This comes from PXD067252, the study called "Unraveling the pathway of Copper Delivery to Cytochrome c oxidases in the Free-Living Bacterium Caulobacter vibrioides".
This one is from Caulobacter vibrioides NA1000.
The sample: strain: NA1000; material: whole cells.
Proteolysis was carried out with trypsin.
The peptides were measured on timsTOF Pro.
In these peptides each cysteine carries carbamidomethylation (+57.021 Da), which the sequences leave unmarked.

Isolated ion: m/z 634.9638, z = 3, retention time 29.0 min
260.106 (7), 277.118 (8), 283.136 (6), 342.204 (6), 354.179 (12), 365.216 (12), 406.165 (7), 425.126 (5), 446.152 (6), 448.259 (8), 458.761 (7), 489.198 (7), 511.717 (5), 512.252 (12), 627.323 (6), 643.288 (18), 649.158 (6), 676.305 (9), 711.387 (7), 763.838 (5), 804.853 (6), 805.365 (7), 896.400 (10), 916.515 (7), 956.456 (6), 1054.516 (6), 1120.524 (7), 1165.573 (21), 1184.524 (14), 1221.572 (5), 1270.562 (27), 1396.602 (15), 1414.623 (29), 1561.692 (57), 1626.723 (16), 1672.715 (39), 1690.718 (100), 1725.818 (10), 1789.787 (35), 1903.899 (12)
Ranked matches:
  IVEFETNDDEKAM[+15.9949]FAK (confidence 0.99)
PTMs: oxidation on M13
Molecular formula: C83H127N19O30S
Theoretical neutral mass: 1901.8717 Da
Bond coverage: 9 of 15
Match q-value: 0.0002
Species: Caulobacter vibrioides
Neutral mass: 1901.870 Da
Stretches of unproven order: N7-E10, K11-A12, F14-K16
Explained peaks: y3 at 365.22 | y4 at 512.25 | y6 at 711.39 | y10 at 1184.52 | y11^2+ at 643.29 | y12 at 1414.62 | y13 at 1561.69 | y14 at 1690.72 | y15 at 1789.79 | b3 at 342.20 | y10-CH4SO at 1120.52 | y11-CH4SO at 1221.57 | y12-H2O at 1396.60 | y14-CH4SO at 1626.72 | y14-H2O at 1672.72 | EF internal at 277.12 | TNDD internal at 446.15